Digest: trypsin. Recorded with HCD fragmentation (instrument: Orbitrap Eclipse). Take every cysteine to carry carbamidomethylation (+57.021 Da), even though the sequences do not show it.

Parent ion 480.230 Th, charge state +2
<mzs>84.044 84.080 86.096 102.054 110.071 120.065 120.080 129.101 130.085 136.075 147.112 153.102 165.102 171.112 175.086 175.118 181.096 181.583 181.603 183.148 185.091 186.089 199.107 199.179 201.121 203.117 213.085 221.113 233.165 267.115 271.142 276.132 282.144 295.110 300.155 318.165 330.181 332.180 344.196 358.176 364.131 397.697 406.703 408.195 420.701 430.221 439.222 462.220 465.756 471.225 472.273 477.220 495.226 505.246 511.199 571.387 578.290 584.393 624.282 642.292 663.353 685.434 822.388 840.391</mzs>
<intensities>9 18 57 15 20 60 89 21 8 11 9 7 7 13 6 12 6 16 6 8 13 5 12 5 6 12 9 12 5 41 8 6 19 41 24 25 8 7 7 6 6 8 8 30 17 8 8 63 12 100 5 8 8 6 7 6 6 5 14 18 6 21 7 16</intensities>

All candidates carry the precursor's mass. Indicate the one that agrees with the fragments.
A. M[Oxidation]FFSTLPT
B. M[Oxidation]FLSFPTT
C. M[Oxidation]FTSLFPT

It is B, M[Oxidation]FLSFPTT. Matched b and y ions per candidate: 3 for A, 8 for B and 3 for C.

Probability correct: 99%
Ion assignments:
y(1): 120.065
y(2): 221.113
y(3): 318.165
b(2): 295.110
b(3): 408.195
b(4): 495.226
b(5): 642.292
b(7): 840.391
y(1)-18: 102.054
y(3)-18: 300.155
b(3)-64: 344.196
b(5)-18: 624.282
b(7)-18: 822.388
a(2): 267.115
parent-18^2+: 471.225
int PT-28: 171.112
int PT-18: 181.096
int PT: 199.107
int LS: 201.121
L/I immonium: 86.096
F immonium: 120.080